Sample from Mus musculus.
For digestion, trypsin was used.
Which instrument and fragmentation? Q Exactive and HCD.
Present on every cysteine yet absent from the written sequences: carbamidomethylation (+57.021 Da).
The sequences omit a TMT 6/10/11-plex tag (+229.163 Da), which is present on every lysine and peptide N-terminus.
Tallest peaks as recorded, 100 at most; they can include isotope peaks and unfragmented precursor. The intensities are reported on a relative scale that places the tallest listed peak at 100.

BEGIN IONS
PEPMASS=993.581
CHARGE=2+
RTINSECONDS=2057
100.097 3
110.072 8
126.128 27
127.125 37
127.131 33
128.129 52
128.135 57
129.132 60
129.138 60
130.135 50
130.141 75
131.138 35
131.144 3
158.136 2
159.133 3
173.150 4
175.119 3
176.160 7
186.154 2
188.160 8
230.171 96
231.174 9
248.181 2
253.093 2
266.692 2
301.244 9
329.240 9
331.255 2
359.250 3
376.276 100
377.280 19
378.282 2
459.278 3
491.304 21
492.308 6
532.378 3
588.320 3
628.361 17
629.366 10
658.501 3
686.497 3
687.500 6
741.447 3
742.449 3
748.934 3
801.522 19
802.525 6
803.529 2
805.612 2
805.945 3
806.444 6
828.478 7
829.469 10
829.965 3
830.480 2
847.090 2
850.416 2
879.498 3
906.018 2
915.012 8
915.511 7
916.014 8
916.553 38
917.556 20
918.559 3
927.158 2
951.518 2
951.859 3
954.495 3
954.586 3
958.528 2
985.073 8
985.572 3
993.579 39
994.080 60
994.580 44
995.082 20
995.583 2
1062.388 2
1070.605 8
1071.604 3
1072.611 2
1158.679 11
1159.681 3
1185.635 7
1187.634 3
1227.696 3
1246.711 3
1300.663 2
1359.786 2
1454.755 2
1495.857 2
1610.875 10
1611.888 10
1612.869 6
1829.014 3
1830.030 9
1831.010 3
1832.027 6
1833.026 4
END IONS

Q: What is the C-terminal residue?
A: Lysine, i.e. K.

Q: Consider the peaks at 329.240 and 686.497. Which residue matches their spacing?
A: The separation is 357.257, consistent with lysine (K) with a TMT 6/10/11-plex tag at residue mass 357.258.

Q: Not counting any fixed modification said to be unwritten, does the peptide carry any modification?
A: None to report.

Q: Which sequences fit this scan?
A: VKDDIESLHDK, probability 0.99

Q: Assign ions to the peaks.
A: 110.07: immonium H, 126.13: tag reporter, 127.13: tag reporter, 127.13: tag reporter, 128.13: tag reporter, 128.14: tag reporter, 129.13: tag reporter, 129.14: tag reporter, 130.14: tag reporter, 130.14: tag reporter, 131.14: tag reporter, 131.14: tag reporter, 230.17: tag ion, 231.17: tag ion 13C, 253.09: HD internal, 301.24: a1, 329.24: b1, 359.25: y1-NH3, 376.28: y1, 377.28: y1 13C, 378.28: y1 13C2, 491.30: y2, 492.31: y2 13C, 588.32: KDD internal, 628.36: y3, 629.37: y3 13C, 658.50: a2, 686.50: b2, 741.45: y4, 742.45: y4 13C, 801.52: b3, 802.53: b3 13C, 803.53: b3 13C2, 805.95: b10^2, 806.44: b10^2 13C, 828.48: y5, 829.47: y10^2, 829.97: y10^2 13C, 916.55: b4, 917.56: b4 13C, 918.56: b4 13C2, 985.07: parent-NH3^2, 985.57: parent-NH3^2 13C, 993.58: parent^2, 994.08: parent^2 13C, 994.58: parent^2 13C2, 995.08: parent^2 13C3, 1070.61: y7, 1071.60: y7 13C, 1072.61: y7 13C2, 1158.68: b6, 1159.68: b6 13C, 1185.64: y8, 1227.70: b7-H2O, 1300.66: y9, 1495.86: b9, 1610.88: b10, 1611.89: b10 13C

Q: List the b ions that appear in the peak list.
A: b1, b2, b3, b4, b6, b9 and b10.

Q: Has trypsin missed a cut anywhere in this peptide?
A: The chain stayed uncut after K2, which makes 1.

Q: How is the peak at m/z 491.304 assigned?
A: m/z 491.304 is assigned as y2, that is, the last 2 residues (DK), charge 1+.

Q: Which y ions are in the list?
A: y1, y2, y3, y4, y5, y7, y8, y9 and y10.